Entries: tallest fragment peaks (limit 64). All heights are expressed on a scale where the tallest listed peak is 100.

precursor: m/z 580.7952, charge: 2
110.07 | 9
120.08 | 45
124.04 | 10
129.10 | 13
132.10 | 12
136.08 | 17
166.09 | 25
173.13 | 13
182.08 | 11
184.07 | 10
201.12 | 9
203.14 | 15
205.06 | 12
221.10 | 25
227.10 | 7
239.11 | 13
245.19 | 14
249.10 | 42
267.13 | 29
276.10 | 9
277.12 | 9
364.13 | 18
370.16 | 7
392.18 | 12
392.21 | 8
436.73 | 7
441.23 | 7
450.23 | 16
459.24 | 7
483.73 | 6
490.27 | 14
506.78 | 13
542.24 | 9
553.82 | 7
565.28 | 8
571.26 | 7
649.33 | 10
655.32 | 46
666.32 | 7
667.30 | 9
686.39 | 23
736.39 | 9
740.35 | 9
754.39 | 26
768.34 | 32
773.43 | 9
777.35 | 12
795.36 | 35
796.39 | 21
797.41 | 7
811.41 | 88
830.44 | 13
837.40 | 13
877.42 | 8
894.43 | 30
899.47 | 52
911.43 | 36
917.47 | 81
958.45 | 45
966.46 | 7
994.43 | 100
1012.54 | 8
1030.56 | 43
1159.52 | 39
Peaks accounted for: 132.10 = y1; 203.14 = y2; 239.11 = b2; 370.16 = b3; 542.24 = b5; 655.32 = b6; 754.39 = b7; 811.41 = b8; 958.45 = b9; 773.43 = y8-H2O; 221.10 = b2-H2O; 736.39 = b7-H2O; 276.10 = internal-GM(ox)A; 110.07 = immonium H
Best match: THMTAIVGM(ox)AL - almost certain, 99%
Mods: oxidation on M9; Elemental formula: C49H85N13O15S2; Share of listed intensity explained: 24%; Backbone bonds with an ion: 8 of 10; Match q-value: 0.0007; Observed mass: 1159.576 Da

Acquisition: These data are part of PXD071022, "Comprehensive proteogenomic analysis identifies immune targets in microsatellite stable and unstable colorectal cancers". Biological source: Homo sapiens. Conditions of this sample: material: primary tumor tissue (colon); clinical group: colorectal adenocarcinoma; extract: HLA class I peptides (W6/32 immunoprecipitation). Protease: none. MS used: Orbitrap Ascend.